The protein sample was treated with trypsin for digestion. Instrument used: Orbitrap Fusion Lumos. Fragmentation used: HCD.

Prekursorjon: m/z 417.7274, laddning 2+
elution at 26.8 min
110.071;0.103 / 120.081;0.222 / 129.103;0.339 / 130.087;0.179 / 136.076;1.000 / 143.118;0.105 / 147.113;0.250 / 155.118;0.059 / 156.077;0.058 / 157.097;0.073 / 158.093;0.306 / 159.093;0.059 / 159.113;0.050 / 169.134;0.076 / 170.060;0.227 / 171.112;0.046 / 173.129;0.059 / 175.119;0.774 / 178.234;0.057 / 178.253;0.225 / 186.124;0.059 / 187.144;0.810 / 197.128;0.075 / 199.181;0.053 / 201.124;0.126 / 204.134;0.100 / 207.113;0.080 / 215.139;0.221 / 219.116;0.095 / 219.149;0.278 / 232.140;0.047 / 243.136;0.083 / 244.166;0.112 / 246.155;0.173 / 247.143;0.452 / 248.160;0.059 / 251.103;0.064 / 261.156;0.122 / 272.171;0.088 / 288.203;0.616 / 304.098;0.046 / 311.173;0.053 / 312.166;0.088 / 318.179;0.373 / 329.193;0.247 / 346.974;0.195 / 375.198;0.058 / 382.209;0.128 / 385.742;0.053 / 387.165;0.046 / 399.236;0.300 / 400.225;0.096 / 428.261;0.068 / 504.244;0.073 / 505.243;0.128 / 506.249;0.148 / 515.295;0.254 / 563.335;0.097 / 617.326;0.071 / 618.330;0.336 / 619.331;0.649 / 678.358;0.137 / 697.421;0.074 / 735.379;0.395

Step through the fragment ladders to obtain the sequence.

A precursor at m/z 417.7274 with charge 2+ means a neutral mass of 833.440 Da.

y series, C-terminal residue first, counted from water plus a proton (19.018):
y1 175.119: +156.101 = R
y2 232.140: +57.021 = G
y3 329.193: +97.053 = P
y4 428.261: +99.068 = V
y5 515.295: +87.034 = S
y6 678.358: +163.063 = Y
y7 735.379: +57.021 = G
From: last y ion; to: whole peptide (MH+); difference: 99.07 = V

Match = VGYSVPGR, mass (calc.) = 833.440 Da.

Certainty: high, 99%
Matched peaks:
* 129.103 = a2
* 136.076 = immonium Y
* 157.097 = b2
* 158.093 = y1-NH3
* 175.119 = y1
* 232.140 = y2
* 312.166 = y3-NH3
* 329.193 = y3
* 428.261 = y4
* 515.295 = y5
* 678.358 = y6
* 735.379 = y7